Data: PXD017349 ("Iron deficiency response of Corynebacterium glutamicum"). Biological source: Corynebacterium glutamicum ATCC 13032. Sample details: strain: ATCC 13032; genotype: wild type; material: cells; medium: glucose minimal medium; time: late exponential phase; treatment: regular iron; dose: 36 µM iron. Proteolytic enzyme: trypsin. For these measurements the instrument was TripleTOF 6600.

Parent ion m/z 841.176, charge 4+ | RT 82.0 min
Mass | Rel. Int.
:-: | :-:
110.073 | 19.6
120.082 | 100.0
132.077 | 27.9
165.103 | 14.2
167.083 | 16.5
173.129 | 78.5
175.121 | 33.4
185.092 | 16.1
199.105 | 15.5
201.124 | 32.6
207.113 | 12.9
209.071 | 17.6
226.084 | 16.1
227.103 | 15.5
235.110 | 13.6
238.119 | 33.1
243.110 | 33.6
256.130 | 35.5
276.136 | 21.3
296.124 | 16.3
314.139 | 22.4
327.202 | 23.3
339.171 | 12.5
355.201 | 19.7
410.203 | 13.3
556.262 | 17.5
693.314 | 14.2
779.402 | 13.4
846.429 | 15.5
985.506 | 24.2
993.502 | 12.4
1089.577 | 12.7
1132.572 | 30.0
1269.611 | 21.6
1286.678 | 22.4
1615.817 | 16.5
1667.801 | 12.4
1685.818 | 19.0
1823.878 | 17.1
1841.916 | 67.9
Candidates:
1. SINQPSAVFQSFTIPESLEHFSGEEGVLRR (low, 60%)
Peak assignments:
  110.073 imm. H
  120.082 imm. F
  167.083 internal PS-H2O
  173.129 a2
  175.121 y1
  185.092 internal PS
  201.124 b2
  207.113 internal SF-CO
  227.103 internal PE
  235.110 internal SF
  238.119 internal PSA-H2O
  243.110 internal NQ
  256.130 internal PSA
  276.136 internal FQ
  355.201 internal PSAV
  556.262 internal PESLE
  779.402 b8-H2O
  985.506 y9-NH3
  1132.572 y10-NH3
  1269.611 y11-NH3
  1286.678 y11
  1615.817 y14
  1823.878 y16-H2O
  1841.916 y16